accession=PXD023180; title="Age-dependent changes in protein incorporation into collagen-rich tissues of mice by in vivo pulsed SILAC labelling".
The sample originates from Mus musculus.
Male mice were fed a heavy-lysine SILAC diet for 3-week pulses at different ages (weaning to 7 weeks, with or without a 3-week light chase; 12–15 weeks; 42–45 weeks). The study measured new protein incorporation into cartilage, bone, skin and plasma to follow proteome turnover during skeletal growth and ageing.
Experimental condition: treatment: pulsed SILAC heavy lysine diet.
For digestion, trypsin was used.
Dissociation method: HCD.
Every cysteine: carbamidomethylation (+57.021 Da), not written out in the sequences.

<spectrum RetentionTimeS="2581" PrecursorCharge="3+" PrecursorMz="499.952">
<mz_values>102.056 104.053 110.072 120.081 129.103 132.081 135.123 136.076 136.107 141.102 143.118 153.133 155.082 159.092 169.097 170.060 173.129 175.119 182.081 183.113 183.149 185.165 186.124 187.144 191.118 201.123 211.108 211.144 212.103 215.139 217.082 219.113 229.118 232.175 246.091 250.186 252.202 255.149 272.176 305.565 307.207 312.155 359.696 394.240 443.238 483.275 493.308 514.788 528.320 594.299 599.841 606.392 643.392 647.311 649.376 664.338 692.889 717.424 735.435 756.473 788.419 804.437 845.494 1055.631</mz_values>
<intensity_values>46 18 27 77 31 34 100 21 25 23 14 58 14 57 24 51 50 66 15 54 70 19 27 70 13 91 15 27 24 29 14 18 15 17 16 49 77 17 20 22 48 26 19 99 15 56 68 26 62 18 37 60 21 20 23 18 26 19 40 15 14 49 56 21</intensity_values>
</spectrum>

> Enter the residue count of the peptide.
Peptide length = 13 residues.

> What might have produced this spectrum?
- WLK(+6)DDVELVSGPK(+6)	0.99

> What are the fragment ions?
102.056: E immonium; 135.123: y1-H2O; 136.107: y1-NH3; 153.133: y1; 159.092: W immonium; 232.175: y2-H2O; 250.186: y2; 272.176: a2; 307.207: y3; 394.240: y4; 493.308: y5; 599.841: y11++; 606.392: y6; 647.311: b5-NH3; 664.338: b5; 717.424: y7-H2O; 735.435: y7

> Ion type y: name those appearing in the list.
y1, y2, y3, y4, y5, y6, y7 and y11.